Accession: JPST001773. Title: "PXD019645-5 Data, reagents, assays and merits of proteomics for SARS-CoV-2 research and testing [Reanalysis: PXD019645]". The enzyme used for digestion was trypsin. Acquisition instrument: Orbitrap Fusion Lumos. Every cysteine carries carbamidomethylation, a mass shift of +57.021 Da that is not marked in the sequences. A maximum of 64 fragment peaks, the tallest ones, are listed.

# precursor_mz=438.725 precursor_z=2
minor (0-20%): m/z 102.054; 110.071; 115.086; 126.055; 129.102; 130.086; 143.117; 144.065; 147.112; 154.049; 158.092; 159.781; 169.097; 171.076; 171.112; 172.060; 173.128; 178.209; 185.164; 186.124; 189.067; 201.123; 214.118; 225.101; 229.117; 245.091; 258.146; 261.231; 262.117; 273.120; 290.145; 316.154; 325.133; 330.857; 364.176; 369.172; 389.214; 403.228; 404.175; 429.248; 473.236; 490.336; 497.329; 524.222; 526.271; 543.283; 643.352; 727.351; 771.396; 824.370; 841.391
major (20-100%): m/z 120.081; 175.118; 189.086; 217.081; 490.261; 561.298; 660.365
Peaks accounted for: {"102.054": "immonium E", "143.117": "int VA-CO", "158.092": "y(1)-NH3+", "171.112": "int VA", "173.128": "int SI-CO", "175.118": "y(1)+", "189.086": "a(2)+", "201.123": "int SI", "217.081": "b(2)+", "229.117": "int EV", "258.146": "int VAS", "273.120": "y(2)-NH3+", "290.145": "y(2)+", "369.172": "b(4)-H2O+", "403.228": "y(3)+", "473.236": "y(4)-NH3+", "490.261": "y(4)+", "543.283": "y(5)-H2O+", "561.298": "y(5)+", "660.365": "y(6)+", "771.396": "y(7)-H2O+"}
Proposed sequence: SEVASIDR
Match confidence: 0.99
Modified residues: none | Chemical formula: C35H61N11O15 | Matched intensity: 68% | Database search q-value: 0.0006 | Precursor neutral mass: 875.435 Da